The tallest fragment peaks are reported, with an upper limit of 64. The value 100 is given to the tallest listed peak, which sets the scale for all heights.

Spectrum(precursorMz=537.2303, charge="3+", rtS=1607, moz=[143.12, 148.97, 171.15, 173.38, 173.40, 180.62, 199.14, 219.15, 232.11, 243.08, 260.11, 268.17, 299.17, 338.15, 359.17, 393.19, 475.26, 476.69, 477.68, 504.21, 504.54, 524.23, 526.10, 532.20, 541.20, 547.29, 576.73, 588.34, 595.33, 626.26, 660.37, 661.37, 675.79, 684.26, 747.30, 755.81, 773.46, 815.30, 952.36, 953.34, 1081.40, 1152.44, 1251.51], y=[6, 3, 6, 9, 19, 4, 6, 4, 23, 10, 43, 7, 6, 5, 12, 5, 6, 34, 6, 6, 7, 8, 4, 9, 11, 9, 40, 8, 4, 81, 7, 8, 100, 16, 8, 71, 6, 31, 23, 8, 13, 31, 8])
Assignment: VC[Carbamidomethyl]VVAEHMC[Carbamidomethyl]MSMR
P(correct): 99%
Modifications: carbamidomethylation on C2 and carbamidomethylation on C9; Calculated monoisotopic mass: 1608.6703 Da; Share of listed intensity explained: 82%; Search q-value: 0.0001; Order taken from the database: S11-R13
Identified fragments: 393.19 is y3 | 524.23 is y4 | 684.26 is y5 | 815.30 is y6 | 952.36 is y7 | 476.69 is y7 2+ | 1081.40 is y8 | 541.20 is y8 2+ | 1152.44 is y9 | 576.73 is y9 2+ | 1251.51 is y10 | 626.26 is y10 2+ | 675.79 is y11 2+ | 755.81 is y12 2+ | 504.21 is y12 3+ | 260.11 is b2 | 359.17 is b3 | 532.20 is y8-H2O 2+ | 747.30 is y12-NH3 2+ | 232.11 is a2 | 171.15 is int VV-CO | 199.14 is int VV | 338.15 is int AEH | 504.54 is y12 3+ iso1

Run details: The sample was prepared from Ferrimicrobium acidiphilum DSM 19497. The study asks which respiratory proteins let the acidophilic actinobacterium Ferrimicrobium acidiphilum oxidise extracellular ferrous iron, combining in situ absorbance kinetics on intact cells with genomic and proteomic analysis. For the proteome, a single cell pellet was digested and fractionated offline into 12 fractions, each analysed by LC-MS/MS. Cleavage enzyme: trypsin. Instrument: Orbitrap Fusion (fragmentation by HCD).